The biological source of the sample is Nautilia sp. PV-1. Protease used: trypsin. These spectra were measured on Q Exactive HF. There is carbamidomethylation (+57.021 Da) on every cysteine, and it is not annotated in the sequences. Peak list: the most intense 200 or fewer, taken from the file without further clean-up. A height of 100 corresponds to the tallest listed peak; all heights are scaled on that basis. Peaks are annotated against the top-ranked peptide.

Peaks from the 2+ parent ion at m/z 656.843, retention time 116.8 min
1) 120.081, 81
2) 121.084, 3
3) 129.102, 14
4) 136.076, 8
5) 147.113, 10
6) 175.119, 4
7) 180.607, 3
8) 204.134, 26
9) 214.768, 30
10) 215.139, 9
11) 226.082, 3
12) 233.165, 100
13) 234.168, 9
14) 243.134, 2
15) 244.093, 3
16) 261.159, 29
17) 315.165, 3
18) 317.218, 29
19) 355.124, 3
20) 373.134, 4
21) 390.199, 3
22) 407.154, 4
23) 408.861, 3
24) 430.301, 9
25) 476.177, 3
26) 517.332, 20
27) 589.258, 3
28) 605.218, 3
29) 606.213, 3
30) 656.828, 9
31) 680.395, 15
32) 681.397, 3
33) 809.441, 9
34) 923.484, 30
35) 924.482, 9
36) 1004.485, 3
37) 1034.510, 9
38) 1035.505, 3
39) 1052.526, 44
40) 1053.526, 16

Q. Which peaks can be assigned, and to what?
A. 120.081 [F immonium]; 121.084 [F immonium M+1]; 129.102 [y1-H2O]; 136.076 [Y immonium]; 147.113 [y1]; 204.134 [y2]; 215.139 [int LE-CO]; 226.082 [int EN-H2O]; 233.165 [a2]; 234.168 [a2 M+1]; 243.134 [int LE]; 244.093 [int EN]; 261.159 [b2]; 317.218 [y3]; 355.124 [int ENE-H2O]; 373.134 [int ENE]; 390.199 [b3]; 407.154 [int NEY]; 430.301 [y4]; 517.332 [y5]; 680.395 [y6]; 681.397 [y6 M+1]; 809.441 [y7]; 923.484 [y8]; 924.482 [y8 M+1]; 1034.510 [y9-H2O]; 1035.505 [y9-H2O M+1]; 1052.526 [y9]; 1053.526 [y9 M+1]

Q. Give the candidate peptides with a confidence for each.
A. FLENEYSILGK (confidence 99%)